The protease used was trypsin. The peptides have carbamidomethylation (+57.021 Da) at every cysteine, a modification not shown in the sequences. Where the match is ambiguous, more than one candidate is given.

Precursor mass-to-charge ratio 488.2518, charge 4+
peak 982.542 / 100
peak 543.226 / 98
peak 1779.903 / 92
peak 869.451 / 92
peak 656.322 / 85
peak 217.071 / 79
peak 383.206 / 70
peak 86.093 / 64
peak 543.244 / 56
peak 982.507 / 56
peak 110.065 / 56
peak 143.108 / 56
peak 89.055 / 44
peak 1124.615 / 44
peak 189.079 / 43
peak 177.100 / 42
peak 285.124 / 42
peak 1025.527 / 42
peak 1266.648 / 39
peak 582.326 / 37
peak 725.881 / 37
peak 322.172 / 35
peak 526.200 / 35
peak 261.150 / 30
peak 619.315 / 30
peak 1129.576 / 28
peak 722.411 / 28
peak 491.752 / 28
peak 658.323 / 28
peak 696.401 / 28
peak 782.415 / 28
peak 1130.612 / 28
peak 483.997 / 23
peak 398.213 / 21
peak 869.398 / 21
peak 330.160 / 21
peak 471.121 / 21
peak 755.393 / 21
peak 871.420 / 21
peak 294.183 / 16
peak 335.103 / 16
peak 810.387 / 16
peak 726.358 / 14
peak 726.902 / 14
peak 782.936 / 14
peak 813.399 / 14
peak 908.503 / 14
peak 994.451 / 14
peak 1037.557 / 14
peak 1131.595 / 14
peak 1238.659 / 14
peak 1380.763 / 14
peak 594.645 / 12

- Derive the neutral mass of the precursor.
  1948.978 Da, which is the difference m/z − 1.00728 multiplied by 4.

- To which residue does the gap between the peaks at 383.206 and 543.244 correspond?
  For a gap of 160.038, the match is cysteine (C) with carbamidomethylation, with residue mass 160.031.

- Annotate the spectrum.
  86.093 imm. L/I; 383.206 y3; 483.997 parent-NH3++++; 543.244 y4; 656.322 y5; 725.881 y13++; 755.393 y6; 782.415 y14++; 869.451 y8; 982.542 y9; 1129.576 y10; 1266.648 y11; 1779.903 y16

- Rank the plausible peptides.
  GLSELALHFLGGVLCHAR (secure, 99%)

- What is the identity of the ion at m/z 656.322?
  m/z 656.322 = y5; the last 5 residues (LCHAR), charge 1+.

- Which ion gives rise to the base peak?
  m/z 982.542 is due to y9, that is, the last 9 residues (LGGVLCHAR), charge 1+.

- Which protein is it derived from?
  Glutamine synthetase (B0X41_06985, A0AB36KCC7, Helicobacter pylori), residues 299 to 316 (other genes whose proteins hold it: 1).

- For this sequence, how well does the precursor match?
  A theoretical m/z of 488.2649 puts the error at -26.9 ppm.